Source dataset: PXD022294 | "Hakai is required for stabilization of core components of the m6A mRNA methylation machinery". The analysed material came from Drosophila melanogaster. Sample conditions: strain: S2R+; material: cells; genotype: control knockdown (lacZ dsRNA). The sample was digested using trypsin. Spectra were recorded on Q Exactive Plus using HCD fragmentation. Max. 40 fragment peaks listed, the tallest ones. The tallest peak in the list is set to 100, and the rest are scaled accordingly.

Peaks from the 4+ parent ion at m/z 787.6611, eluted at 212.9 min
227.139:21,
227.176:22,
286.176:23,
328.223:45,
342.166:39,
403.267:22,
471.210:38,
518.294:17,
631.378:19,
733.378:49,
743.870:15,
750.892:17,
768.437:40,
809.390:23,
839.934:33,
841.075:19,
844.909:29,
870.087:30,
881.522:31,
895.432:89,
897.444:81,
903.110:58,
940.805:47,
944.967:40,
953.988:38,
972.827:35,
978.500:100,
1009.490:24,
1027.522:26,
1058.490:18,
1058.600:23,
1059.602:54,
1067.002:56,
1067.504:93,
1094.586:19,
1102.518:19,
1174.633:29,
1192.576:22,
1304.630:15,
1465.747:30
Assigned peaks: 227.176 -> int(LL), 328.223 -> b3, 403.267 -> y3, 518.294 -> y4, 631.378 -> y5, 733.378 -> y11 2+, 768.437 -> y6, 839.934 -> y13 2+, 841.075 -> y20 3+, 870.087 -> y21 3+, 881.522 -> y7, 897.444 -> y14 2+, 903.110 -> y22 3+, 940.805 -> y23 3+, 953.988 -> y15 2+, 978.500 -> y24 3+, 1027.522 -> y16 2+, 1094.586 -> b10, 1192.576 -> y19 2+, 1304.630 -> y21 2+, 1465.747 -> y11
Call: TLLIVSHDQSFLDNVC[Nethylmaleimide]NEIIHLDQKK [high]
Mods: N-ethylmaleimide on C16; Formula: C139H223N37O44S; Mass error: +2.6 ppm; Explained intensity: 53%; Cleavages seen: 16 of 25; Precursor neutral mass: 3146.615 Da; Residues the ladder does not order: T1-L2, D8-S10, N14-V15, C16-I19, Q24-K26